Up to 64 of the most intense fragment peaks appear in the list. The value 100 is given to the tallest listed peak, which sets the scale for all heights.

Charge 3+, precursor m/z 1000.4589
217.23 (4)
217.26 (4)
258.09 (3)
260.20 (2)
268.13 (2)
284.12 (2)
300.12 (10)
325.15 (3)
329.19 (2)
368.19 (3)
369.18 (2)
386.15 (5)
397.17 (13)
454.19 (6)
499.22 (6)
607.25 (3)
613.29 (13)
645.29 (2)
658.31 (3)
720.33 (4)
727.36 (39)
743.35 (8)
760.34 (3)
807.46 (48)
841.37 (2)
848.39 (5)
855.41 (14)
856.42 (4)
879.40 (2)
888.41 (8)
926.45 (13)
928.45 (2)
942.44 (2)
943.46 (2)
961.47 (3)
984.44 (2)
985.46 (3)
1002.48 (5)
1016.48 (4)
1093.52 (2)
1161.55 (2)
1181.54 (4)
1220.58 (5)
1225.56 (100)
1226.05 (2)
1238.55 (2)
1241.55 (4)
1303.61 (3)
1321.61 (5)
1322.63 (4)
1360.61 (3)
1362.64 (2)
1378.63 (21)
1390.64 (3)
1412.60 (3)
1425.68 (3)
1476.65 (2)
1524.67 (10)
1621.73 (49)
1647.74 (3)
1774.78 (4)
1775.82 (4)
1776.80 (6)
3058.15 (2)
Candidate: GAP[Oxidation]GPPGPSGPQGFTGPP[Oxidation]GEP[Oxidation]GEAGAP[Oxidation]GPMGPR
Est. probability: 20%
Alternatives: GAP[Oxidation]GPPGPSGPQGFTGPP[Oxidation]GEP[Oxidation]GEAGAPGPM[Oxidation]GPR (confidence 5%); GAPGPP[Oxidation]GPSGPQGFTGPP[Oxidation]GEP[Oxidation]GEAGAPGPM[Oxidation]GPR (confidence 5%); another sequence or form (confidence 70%)
Localization is not certain.
Precursor neutral mass: 2998.355 Da
Labelled peaks for the first candidate:
- y3, 329.19
- y7, 727.36
- y9, 855.41
- y10, 926.45
- y13, 1225.56
- y13(2+), 613.29
- y16, 1524.67
- y17, 1621.73
- b11, 888.41
- b12, 1016.48
- b14, 1220.58
- b15, 1321.61
- b16, 1378.63
- b20, 1774.78
- b15-H2O, 1303.61
- b16-H2O, 1360.61
- internal P[Oxidation]GP, 268.13
- internal P[Oxidation]GE, 300.12
- internal GPP[Oxidation]G, 325.15
- internal TGPP[Oxidation], 369.18
- internal PP[Oxidation]GE, 397.17
- internal P[Oxidation]GEAGA, 499.22

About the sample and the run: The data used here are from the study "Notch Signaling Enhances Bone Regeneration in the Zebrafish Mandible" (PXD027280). The sample material stems from Danio rerio. Proteins were digested with trypsin. Recorded on Q Exactive HF. Peaks come from MaxQuant's processed lists, in which most multiply charged fragments are given as 1+.